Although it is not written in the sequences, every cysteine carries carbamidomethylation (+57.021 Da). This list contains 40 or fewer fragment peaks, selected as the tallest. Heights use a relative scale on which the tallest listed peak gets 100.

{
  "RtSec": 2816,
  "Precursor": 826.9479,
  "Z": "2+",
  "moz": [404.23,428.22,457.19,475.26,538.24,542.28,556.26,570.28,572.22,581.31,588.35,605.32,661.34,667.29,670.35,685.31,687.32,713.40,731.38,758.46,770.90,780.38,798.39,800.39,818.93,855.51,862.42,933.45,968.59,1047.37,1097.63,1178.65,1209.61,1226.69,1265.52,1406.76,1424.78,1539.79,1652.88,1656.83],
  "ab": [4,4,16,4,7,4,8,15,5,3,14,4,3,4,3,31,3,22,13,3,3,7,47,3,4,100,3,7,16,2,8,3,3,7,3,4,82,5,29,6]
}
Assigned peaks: 404.23 -> y4, 457.19 -> internal-PTEE, 475.26 -> y5, 538.24 -> b5-18, 556.26 -> b5, 570.28 -> internal-PTEEI, 588.35 -> y6, 605.32 -> y12-17(2+), 667.29 -> b6-18, 685.31 -> b6, 758.46 -> y8, 780.38 -> b7-18, 798.39 -> b7, 855.51 -> y9, 968.59 -> y10, 1097.63 -> y11, 1178.65 -> b11, 1226.69 -> y12, 1406.76 -> y14-18, 1424.78 -> y14, 1539.79 -> y15
Leading candidate: LDPTEEIPGLIAAGTR [near certain]
Calculated mass: 1651.8781 Da
Error: +1.9 ppm
Backbone bonds with an ion: 10 of 15
From protein: TonB-linked outer membrane protein, SusC/RagA family (SAMN05444388_102376, A0A1M5J463)
Species: Flavobacterium johnsoniae

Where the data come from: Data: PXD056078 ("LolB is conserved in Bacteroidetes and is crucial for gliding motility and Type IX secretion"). organism=Flavobacterium johnsoniae. Outer membrane fractions of Flavobacterium johnsoniae wild type and lolA1 or lolB1 deletion strains grown in rich CYE medium were compared by label-free proteomics. The aim was to see which outer membrane proteins and lipoproteins, especially gliding and Type IX secretion components, depend on LolA1 and LolB1. Enzyme: trypsin. The peptides were measured on timsTOF Pro.